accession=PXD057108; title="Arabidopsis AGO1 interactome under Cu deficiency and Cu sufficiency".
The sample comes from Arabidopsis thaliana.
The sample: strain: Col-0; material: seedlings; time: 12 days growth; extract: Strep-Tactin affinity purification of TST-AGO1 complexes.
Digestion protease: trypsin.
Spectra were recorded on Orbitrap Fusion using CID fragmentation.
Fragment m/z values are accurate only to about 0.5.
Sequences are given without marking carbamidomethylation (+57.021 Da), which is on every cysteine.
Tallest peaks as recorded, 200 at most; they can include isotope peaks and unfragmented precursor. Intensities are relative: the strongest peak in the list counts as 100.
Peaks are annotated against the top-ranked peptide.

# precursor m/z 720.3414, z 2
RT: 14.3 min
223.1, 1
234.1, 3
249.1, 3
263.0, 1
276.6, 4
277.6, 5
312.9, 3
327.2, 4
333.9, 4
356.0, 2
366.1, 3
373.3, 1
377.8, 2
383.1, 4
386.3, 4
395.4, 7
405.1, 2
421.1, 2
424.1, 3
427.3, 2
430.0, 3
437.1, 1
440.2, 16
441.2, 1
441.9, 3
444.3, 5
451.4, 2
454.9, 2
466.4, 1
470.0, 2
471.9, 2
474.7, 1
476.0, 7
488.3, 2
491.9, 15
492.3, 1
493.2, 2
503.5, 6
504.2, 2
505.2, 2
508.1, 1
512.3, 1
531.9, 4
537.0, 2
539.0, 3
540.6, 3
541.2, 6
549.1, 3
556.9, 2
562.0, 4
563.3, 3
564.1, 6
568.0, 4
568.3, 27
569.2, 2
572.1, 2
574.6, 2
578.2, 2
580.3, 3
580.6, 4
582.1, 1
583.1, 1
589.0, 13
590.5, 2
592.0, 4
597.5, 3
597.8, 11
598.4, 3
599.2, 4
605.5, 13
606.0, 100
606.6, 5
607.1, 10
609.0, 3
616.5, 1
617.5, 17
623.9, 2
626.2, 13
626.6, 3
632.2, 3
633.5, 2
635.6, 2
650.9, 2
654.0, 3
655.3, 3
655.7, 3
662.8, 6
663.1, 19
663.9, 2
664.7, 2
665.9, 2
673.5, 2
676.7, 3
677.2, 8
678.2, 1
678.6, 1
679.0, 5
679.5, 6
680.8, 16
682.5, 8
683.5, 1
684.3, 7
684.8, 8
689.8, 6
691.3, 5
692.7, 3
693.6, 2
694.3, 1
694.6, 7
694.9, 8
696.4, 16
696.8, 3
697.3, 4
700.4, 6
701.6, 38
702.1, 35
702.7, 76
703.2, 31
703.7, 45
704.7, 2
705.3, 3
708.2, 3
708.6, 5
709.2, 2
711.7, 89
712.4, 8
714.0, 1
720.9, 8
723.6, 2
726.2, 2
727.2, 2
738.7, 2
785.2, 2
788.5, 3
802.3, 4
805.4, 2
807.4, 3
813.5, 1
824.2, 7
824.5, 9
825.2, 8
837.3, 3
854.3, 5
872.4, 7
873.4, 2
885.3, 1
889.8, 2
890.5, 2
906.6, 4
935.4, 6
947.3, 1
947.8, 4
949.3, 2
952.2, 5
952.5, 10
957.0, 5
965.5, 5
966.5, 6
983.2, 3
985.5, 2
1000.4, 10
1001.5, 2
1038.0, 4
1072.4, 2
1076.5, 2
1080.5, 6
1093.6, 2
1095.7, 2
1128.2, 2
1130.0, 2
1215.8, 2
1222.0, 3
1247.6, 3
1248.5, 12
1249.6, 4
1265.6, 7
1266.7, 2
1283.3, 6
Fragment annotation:
y3 +QHR: 440.2
y4 +Q: 568.3
y5 +Q: 696.4
y6 +Q: 824.5
y7 +Q: 952.5
y8 +Q: 1080.5
y9^2+ +N: 597.8
y10^2+ +G: 626.2
y11^2+ +T: 677.2
b5: 488.3
b8 +QQQ: 872.4
b9 +Q: 1000.4
b11 +QH: 1265.6
y6-NH3: 807.4
y7-NH3: 935.4
b11-H2O: 1247.6
b11-NH3: 1248.5
prec-H2O^2+: 711.7
y3 13C: 441.2
y4 13C: 569.2
b8 13C: 873.4
b9 13C: 1001.5
b11-NH3 13C: 1249.6
b11 13C: 1266.7
Match: STGNQQQQQQHR, confident
Mods: none
Chemical formula: C55H90N24O22
Precursor mass error: +1.5 ppm
Cleavages seen: 10 of 11
Precursor neutral mass: 1438.668 Da